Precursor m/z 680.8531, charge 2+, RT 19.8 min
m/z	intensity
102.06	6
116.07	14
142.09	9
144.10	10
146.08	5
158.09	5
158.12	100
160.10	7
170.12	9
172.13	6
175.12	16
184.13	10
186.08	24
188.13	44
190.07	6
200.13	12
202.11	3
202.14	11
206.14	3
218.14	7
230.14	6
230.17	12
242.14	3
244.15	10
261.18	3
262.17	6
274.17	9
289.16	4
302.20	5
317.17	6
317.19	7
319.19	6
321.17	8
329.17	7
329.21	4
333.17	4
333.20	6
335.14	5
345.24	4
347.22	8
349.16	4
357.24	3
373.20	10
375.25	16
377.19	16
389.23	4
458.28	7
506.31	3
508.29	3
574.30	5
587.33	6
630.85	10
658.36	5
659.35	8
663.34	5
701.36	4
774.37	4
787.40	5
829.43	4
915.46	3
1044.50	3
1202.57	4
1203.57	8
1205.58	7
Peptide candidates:
* [+229.1629]-K[+100.0160]EAEQEAAR (confidence 0.40)
Peak labels: immonium E at 102.06, y1-NH3 at 158.09, y1 at 175.12, intact tag at 230.17, y3 at 317.19, b1 at 458.28, y5 at 574.30, b2 at 587.33, b3 at 658.36, y7 at 774.37, b4 at 787.40, b5 at 915.46, b6 at 1044.50

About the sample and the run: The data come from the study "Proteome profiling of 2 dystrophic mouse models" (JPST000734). The sample derives from Mus musculus. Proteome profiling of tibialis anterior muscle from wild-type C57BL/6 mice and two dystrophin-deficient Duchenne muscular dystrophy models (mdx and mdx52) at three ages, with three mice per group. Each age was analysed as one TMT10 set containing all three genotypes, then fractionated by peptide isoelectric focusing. Recorded for this sample: strain: C57BL/6 background; material: tibialis anterior muscle; health: mixed: healthy and Duchenne muscular dystrophy models; multiplexed genotypes: wild type, mdx, mdx52 (3 mice each); fraction: IEF fraction 22. Peptides were produced with trypsin as the protease. Which instrument and fragmentation? Q Exactive and HCD.